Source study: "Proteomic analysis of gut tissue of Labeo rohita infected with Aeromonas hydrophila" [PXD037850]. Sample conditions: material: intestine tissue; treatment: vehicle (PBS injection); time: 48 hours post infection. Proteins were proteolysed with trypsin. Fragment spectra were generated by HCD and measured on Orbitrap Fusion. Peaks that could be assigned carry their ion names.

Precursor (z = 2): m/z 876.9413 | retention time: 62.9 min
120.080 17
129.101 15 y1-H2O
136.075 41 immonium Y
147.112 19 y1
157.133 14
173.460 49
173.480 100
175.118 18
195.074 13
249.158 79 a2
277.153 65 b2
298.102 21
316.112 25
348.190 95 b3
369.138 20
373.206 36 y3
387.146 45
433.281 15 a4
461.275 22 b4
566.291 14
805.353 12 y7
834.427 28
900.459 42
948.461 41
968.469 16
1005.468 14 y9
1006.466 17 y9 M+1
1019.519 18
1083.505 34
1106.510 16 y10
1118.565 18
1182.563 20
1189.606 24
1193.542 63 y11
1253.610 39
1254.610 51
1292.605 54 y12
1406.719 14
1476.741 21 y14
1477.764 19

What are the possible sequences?
YIAIVSTTVETSDPEK
Confidence: 0.90

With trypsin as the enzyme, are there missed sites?
Missed cleavages: none.

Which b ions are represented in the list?
b2, b3 and b4.

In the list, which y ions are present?
y1, y3, y7, y9, y10, y11, y12 and y14.

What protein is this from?
Rab GDP dissociation inhibitor (ROHU_025571, A0A498MEQ4), residues 570 to 585 (not unique: other genes encoding it, 1).